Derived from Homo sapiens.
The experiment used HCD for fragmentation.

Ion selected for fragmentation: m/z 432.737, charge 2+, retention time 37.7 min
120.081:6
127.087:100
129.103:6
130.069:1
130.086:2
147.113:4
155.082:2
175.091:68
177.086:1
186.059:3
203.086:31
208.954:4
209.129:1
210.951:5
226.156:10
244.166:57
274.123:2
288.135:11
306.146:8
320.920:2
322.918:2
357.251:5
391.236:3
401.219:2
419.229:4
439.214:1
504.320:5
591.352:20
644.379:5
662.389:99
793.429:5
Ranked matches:
* AMASFLPK 99%
Molecular formula: C40H65N9O10S; Share of listed intensity explained: 73%; Bonds covered: 7 of 7; Species: Homo sapiens; Measured neutral mass: 863.459 Da
Assignments:
| m/z | ion |
|---|---|
| 120.081 | immonium F |
| 129.103 | y1-H2O |
| 130.086 | y1-NH3 |
| 147.113 | y1 |
| 175.091 | a2 |
| 203.086 | b2 |
| 226.156 | y2-H2O |
| 244.166 | y2 |
| 274.123 | b3 |
| 288.135 | ASF-H2O internal |
| 306.146 | ASF internal |
| 357.251 | y3 |
| 419.229 | ASFL internal |
| 504.320 | y4 |
| 591.352 | y5 |
| 644.379 | y6-H2O |
| 662.389 | y6 |
| 793.429 | y7 |